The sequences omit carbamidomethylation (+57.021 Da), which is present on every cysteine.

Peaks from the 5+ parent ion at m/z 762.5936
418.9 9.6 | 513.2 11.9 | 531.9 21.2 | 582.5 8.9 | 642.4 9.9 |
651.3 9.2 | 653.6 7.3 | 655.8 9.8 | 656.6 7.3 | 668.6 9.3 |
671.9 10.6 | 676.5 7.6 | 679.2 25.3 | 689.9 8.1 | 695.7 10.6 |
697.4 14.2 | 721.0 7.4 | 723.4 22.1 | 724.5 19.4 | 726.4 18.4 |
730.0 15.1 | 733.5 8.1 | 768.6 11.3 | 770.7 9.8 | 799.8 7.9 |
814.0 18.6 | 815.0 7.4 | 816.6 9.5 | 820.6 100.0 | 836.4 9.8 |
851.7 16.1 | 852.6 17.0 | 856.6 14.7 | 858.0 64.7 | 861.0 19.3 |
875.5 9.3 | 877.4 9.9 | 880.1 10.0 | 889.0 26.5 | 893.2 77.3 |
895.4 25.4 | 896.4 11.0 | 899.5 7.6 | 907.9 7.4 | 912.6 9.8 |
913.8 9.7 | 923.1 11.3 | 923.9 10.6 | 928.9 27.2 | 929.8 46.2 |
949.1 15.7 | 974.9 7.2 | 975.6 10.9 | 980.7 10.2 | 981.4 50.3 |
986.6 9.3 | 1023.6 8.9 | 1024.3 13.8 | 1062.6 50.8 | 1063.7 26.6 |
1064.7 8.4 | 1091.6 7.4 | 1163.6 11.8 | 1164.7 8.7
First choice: QIECPLKGVTLLNSPRYNKDTAFTPEERQKFE - 90%
Modifications: only the fixed ones
Precursor mass error: +1.6 ppm
Intensity explained: 16%
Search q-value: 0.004
From protein: NAD-dependent malic enzyme (mae2, P40375)
Organism: Schizosaccharomyces pombe
Precursor neutral mass: 3807.932 Da
Residues the ladder does not order: Q1-F23, P25-E26, E27-E32
Matched peaks: y8 = 1062.6; y8 M+1 = 1063.7; b6-18 = 723.4; y8^2+ = 531.9; b4-18 or b9^2+ = 513.2; y9 = 1163.6; y6 = 836.4; y6^2+ = 418.9; y9^2+ = 582.5; y9 M+1 = 1164.7

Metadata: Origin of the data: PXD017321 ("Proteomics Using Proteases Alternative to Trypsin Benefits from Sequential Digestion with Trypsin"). The sample was sourced from Schizosaccharomyces pombe OY26. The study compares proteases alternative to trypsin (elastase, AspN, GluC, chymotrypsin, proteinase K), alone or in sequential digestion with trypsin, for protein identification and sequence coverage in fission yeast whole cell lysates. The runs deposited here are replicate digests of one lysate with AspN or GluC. Conditions of this sample: strain: oy26; material: whole cell lysate; extract: in-gel digest with GluC. The enzyme used for digestion was Glu-C. Precursors were fragmented using CID; instrument: LTQ Orbitrap Elite. Fragment tolerance: 0.5 m/z.